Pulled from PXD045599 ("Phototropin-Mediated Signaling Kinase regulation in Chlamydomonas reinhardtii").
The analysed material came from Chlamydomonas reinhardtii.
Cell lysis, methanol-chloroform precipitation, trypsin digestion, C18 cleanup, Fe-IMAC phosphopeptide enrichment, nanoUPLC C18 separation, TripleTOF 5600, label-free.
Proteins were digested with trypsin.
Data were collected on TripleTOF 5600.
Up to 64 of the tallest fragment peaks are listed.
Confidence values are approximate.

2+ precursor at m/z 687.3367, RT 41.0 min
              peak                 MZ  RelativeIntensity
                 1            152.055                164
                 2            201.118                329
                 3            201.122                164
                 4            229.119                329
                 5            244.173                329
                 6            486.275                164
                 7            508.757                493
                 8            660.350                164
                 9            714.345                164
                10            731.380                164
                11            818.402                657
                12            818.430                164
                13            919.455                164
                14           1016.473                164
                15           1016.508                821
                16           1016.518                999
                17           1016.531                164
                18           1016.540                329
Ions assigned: 201.122: a2, 229.119: b2, 486.275: y5, 508.757: y11(2+), 714.345: b7, 731.380: y8, 818.402: y9, 919.455: y10, 1016.508: y11
Proposed peptides:
  DLEPTSASSNGAPK: 0.99
PTMs: none; Backbone bonds with an ion: 7 of 13; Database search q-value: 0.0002; Order taken from the database: D1-L2, N10-K14